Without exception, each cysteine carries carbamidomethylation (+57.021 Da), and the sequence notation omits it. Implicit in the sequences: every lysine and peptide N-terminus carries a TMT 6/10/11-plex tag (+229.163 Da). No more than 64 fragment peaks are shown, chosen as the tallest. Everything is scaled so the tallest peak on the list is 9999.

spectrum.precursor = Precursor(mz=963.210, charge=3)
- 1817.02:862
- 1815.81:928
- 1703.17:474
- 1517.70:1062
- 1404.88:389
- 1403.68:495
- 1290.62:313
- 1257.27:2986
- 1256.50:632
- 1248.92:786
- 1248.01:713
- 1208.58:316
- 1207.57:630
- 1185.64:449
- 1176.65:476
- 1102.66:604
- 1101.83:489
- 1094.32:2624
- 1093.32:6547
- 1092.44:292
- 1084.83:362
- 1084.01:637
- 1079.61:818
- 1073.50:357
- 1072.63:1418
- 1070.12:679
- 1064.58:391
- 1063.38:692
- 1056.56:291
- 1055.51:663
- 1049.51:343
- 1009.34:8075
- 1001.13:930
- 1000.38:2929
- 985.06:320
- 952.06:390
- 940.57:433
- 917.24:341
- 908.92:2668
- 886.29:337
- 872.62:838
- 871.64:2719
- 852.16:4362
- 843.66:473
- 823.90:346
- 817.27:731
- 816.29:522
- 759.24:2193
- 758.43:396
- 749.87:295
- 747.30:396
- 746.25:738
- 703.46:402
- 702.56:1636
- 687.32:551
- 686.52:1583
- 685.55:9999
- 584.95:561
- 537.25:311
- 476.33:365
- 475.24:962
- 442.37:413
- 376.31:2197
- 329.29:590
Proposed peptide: VLCGSPGYINLLDALNSWPLVK
Confidence: very strong, 99%
Mods: only the fixed ones
Elemental formula: C128[13C]8H217N29[15N]2O35S
Monoisotopic mass: 2886.6083 Da
Share of listed intensity explained: 65%
Observed mass: 2886.608 Da
Residues the ladder does not order: C3-S5, P6-I9, D13-A14, N16-S17, P19-L20
Peak identities: b(1)+ (329.29), y(1)+ (376.31), b(2)+ (442.37), y(2)+ (475.24), y(2)+ iso1 (476.33), y(4)+ (685.55), y(4)+ iso1 (686.52), b(11)++ (702.56), b(5)+ (746.25), b(5)+ iso1 (747.30), b(12)-H2O++ (749.87), b(12)++ (759.24), b(14)++ (852.16), y(5)+ (871.64), y(5)+ iso1 (872.62), b(15)++ (908.92), y(6)-H2O+ (940.57), b(17)++ (1009.34), y(7)+ (1072.63), y(7)+ iso1 (1073.50), b(18)-H2O++ (1093.32), b(9)+ (1176.65), y(8)+ (1185.64), b(10)+ (1290.62), b(11)+ (1403.68), b(15)+ (1815.81)

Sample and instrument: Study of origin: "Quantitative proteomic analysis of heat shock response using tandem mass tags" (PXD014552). Species of origin: Saccharomyces cerevisiae. Sample details: run type: fraction series; method: TMT 2-plex, multinotch SPS-MS3, Orbitrap Fusion; fraction: super-fraction 10. Fragments were measured at unit resolution, so match them within 0.5 m/z.